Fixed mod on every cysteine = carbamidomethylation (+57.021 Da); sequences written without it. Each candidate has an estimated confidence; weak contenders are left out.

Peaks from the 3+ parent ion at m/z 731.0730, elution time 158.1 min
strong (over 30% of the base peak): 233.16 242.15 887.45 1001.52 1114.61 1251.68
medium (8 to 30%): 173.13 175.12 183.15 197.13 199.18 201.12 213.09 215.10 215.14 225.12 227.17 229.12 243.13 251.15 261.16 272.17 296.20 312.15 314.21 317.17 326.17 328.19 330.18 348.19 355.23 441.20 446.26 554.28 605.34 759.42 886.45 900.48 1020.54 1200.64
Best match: LQLLTEELHITSAELEVPR
Reliability: 90%
Other candidates: none
Formula: C97H163N25O32
Monoisotopic mass: 2190.1896 Da
Precursor mass error: +3.5 ppm
Order not shown by the fragments: L1-Q2, L4-L8, S12-V17
Ions assigned: 1001.52 -> y9 | 1114.61 -> y10 | 242.15 -> b2 | 1251.68 -> y11 | 175.12 -> y1 | 900.48 -> y8 | 272.17 -> y2 | 225.12 -> b2-NH3 | 326.17 -> int EVP | 355.23 -> b3

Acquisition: Material from Schistosoma mansoni was analysed. Proteolytic enzyme: trypsin.